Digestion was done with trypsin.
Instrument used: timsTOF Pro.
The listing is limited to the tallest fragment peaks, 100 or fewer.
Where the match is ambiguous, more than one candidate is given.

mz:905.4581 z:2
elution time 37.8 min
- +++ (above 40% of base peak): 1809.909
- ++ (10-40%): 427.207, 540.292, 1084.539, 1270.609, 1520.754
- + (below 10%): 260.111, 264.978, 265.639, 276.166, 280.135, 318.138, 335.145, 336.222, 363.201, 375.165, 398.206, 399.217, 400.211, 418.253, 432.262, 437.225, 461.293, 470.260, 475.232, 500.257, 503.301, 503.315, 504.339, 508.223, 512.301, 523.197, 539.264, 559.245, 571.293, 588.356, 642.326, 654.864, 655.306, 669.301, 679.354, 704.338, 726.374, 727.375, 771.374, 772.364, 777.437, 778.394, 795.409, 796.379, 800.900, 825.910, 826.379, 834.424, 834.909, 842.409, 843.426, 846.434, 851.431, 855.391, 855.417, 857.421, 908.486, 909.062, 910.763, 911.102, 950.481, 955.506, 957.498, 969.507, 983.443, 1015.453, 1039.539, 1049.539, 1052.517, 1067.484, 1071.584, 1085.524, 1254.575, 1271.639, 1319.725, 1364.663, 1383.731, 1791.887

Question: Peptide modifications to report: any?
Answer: None to report.

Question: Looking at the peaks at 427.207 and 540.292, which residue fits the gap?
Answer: The distance between the peaks is 113.085, which fits the residue mass of leucine or isoleucine (L/I), 113.084.

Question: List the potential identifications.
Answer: {"AAFHLWEIAEAAHSTR": 0.99}

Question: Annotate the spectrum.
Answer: 1809.909: precursor | 540.292: b5 | 427.207: b4 | 1084.539: y10 | 1520.754: y13 | 1270.609: y11 | 771.374: y7 | 642.326: y6 | 399.217: a4 | 512.301: a5 | 855.417: b7 | 955.506: y9 | 571.293: y5 | 500.257: y4 | 1039.539: b9 | 834.424: y14^2 | 276.166: y2 | 842.409: y8 | 726.374: b6 | 825.910: y14-17^2 | 950.481: b8-18 | 363.201: y3